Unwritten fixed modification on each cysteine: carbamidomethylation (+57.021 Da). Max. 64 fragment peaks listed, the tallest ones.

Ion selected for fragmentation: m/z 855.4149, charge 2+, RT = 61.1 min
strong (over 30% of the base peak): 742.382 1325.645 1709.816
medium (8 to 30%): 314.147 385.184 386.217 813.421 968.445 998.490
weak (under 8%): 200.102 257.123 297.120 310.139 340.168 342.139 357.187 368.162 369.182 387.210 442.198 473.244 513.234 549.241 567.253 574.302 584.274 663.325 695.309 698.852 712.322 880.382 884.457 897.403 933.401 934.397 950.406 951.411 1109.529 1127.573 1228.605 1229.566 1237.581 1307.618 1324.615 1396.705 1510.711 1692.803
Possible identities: {"AQNAPTENAAPATSPGGR": "secure, 99%"}
Chemical formula: C69H112N24O27
Theoretical neutral mass: 1708.8129 Da
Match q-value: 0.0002
Order not shown by the fragments: A1-Q2, T6-E7, P11-A12, P15-R18
Peak annotations: 1709.816 [precursor], 1325.645 [y14], 742.382 [y8], 998.490 [y11], 314.147 [b3], 813.421 [y9], 385.184 [b4], 968.445 [b10], 386.217 [y4], 473.244 [y5], 951.411 [b10-NH3], 884.457 [y10], 663.325 [y14^2], 1510.711 [y16], 574.302 [y6], 200.102 [b2], 1228.605 [y13], 297.120 [b3-NH3], 880.382 [b9-NH3], 897.403 [b9], 1324.615 [b14], 1307.618 [y14-H2O], 1396.705 [y15], 698.852 [y15^2], 513.234 [internal PTENA], 357.187 [a4], 369.182 [y4-NH3], 712.322 [b7], 1237.581 [b13], 257.123 [internal NAA], 368.162 [b4-NH3], 1109.529 [y12-H2O], 695.309 [b7-NH3]

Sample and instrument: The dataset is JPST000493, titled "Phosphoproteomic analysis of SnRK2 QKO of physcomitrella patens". Protease for the digest: trypsin. Which instrument? TripleTOF 5600.